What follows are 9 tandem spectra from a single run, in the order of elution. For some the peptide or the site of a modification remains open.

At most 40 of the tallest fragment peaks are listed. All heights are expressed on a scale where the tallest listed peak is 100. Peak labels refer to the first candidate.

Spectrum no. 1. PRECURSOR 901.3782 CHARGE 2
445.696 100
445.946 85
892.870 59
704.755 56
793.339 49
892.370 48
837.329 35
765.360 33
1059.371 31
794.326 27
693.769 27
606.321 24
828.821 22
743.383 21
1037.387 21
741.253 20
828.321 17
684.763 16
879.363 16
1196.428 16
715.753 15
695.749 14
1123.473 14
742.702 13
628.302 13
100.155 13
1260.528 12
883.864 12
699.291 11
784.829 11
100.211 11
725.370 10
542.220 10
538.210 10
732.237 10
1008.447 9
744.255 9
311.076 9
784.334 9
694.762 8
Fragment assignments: y5 = 606.321, y6 = 743.383, y9 = 1123.473, y10 = 1260.528, y11 2+ = 699.291, y13 2+ = 793.339, b5 = 542.220, b9 = 1059.371, b10 = 1196.428, b14 2+ = 828.321, y6-H2O = 725.370, y13-H2O 2+ = 784.334, y13-NH3 2+ = 784.829, prec-H2O 2+ = 892.370, prec-NH3 2+ = 892.870, b14 2+ 13C = 828.821
Proposed peptide: TDTSHHDQDHPTFNK with a sodium ion in place of a proton (+21.982 Da); the site is not settled
Est. probability: 90%
Lower-ranked matches: none

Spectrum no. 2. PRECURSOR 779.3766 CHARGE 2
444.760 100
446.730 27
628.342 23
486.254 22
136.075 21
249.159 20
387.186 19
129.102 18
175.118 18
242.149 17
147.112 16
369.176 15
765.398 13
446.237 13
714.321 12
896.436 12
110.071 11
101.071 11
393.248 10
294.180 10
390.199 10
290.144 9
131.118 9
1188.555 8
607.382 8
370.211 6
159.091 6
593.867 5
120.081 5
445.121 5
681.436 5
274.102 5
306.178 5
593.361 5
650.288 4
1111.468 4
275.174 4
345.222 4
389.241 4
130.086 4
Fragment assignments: y1 = 175.118, y3 = 345.222, y6 = 628.342, y7 = 765.398, y8 = 896.436, y10 = 1188.555, b2 = 242.149, b3 = 370.211, y11-NH3 2+ = 650.288, y12-NH3 2+ = 714.321, imm Q = 101.071, imm H = 110.071, imm Y = 136.075
Proposed peptide: LQQYEMHGPEGLR
Est. probability: 99%
Lower-ranked matches: none

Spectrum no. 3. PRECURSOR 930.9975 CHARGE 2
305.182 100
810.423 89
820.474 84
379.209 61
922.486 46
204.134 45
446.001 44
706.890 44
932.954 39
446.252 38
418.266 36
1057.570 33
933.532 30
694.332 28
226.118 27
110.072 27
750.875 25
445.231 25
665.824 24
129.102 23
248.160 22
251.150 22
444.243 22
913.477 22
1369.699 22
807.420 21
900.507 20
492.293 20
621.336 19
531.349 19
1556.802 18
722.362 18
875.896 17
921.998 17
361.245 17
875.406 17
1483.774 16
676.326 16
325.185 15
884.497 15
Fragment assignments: none
Proposed peptide: no peptide assigned

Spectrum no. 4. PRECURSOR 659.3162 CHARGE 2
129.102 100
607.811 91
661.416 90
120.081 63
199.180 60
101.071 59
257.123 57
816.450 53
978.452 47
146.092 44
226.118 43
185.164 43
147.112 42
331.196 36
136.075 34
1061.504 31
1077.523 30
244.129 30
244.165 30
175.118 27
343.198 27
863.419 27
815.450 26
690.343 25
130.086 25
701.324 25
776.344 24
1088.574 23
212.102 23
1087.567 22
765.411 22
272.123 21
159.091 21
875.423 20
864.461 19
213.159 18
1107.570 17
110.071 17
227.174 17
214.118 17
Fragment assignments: y1 = 147.112, y3 = 331.196, y6 = 690.343, y8 = 875.423, y9 = 1061.504, b2 = 257.123, y1-H2O = 129.102, y1-NH3 = 130.086, a1 = 101.071, imm F = 120.081, imm W = 159.091
Proposed peptide: (cam)-AQWANPFDPSK
Est. probability: 70%
Lower-ranked matches: none

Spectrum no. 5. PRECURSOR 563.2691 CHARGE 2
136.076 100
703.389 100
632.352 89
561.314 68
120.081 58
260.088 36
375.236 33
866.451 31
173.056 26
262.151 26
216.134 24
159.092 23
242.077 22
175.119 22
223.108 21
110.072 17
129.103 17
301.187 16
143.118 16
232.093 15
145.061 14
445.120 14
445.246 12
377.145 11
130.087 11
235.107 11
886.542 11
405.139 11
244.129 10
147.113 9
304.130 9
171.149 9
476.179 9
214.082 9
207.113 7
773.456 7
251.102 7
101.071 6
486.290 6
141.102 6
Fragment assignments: y1 = 175.119, y2 = 262.151, y3 = 375.236, y4 = 561.314, y5 = 632.352, y6 = 703.389, y7 = 866.451, b2 = 173.056, b3 = 260.088, b3-H2O = 242.077, b4-H2O = 405.139, b5-H2O = 476.179, a2 = 145.061, a3 = 232.093, int. YA-CO = 207.113, int. SY-CO = 223.108, int. YA = 235.107, int. SY = 251.102, imm Y = 136.076, imm W = 159.092
Proposed peptide: DGSYAAWLSR
Est. probability: 99%
Lower-ranked matches: none

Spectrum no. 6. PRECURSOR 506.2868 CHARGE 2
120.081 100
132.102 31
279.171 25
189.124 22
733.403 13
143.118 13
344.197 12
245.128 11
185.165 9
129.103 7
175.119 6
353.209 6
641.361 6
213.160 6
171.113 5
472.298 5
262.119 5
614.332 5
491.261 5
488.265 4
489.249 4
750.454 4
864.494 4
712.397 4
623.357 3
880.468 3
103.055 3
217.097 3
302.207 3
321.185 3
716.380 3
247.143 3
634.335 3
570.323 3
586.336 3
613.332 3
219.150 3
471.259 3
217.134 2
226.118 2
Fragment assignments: y1 = 132.102, y2 = 279.171, y6 = 750.454, y7 = 864.494, b2 = 262.119, b5 = 634.335, b6 = 733.403, b7 = 880.468, b6-NH3 = 716.380, int. PF-CO = 217.134, int. FV-CO = 219.150, int. PF = 245.128, int. FV = 247.143, int. PFV = 344.197, int. PFVF = 491.261, imm F = 120.081
Proposed peptide: FNKPFVFL
Est. probability: 98%
Lower-ranked matches: none

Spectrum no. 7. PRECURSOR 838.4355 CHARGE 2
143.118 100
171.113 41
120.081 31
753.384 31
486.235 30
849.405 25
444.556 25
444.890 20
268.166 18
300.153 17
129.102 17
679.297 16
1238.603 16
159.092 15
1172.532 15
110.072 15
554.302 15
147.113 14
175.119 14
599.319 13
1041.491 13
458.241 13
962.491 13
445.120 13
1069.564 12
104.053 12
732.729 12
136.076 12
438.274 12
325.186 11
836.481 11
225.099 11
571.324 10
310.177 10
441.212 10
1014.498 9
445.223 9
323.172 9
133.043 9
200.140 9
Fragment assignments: y1 = 175.119, y6 = 679.297, y8 = 849.405, y9 = 962.491, y11 = 1238.603, y14 2+ = 753.384, b1 = 171.113, b2 = 268.166, b3 = 325.186, b4 = 438.274, a1 = 143.118, imm F = 120.081
Proposed peptide: (cam)-IPGIFELGISSQSDR
Est. probability: 90%
Lower-ranked matches: none

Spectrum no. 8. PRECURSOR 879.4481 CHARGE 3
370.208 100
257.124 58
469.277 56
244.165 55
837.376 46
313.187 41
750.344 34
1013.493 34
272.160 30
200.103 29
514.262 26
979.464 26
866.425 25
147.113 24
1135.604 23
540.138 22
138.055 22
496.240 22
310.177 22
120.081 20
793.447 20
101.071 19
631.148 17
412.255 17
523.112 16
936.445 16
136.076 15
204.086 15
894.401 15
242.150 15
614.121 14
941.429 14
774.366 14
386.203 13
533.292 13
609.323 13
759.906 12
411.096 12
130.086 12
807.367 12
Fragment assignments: y1 = 147.113, y7 = 750.344, y8 = 837.376, y9 = 936.445, y18 2+ = 979.464, b2 = 257.124, b3 = 370.208, b4 = 469.277, y1-NH3 = 130.086, a1 = 101.071, int. QL = 242.150, imm F = 120.081, imm Y = 136.076
Proposed peptide: (cam)-AQLVPLPPSTYVEFTVSGTDC(cam)VAK
Est. probability: 40%
Lower-ranked matches: none

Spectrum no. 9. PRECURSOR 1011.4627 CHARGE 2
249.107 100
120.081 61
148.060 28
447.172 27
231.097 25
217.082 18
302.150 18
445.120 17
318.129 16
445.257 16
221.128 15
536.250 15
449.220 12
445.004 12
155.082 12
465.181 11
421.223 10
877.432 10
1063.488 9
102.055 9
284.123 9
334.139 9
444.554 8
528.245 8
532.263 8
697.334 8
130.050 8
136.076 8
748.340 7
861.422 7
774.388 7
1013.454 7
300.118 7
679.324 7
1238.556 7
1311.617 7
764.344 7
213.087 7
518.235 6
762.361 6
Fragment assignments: y1 = 148.060, y2 = 249.107, y4 = 465.181, y11 = 1238.556, b6 = 697.334, b12 = 1311.617, y1-H2O = 130.050, y2-H2O = 231.097, y4-H2O = 447.172, b6-H2O = 679.324, a2 = 221.128, int. PG = 155.082, int. SE = 217.082, int. SET-H2O = 300.118, int. FPG = 302.150, int. SET = 318.129, int. GEF = 334.139, int. FPGF = 449.220, int. PMLGE = 528.245, int. PGFFS = 536.250, imm E = 102.055, imm F = 120.081
Proposed peptide: TFPGFFSPMLGEFVSETE
Est. probability: 90%
Lower-ranked matches: none

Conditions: This one is from Homo sapiens. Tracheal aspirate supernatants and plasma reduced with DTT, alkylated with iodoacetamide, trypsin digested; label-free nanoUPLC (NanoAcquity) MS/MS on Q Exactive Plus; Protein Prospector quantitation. Experimental condition: material: blood plasma; clinical group: intubated premature infant with lung injury. The digesting enzyme was trypsin. How were the ions fragmented? By HCD.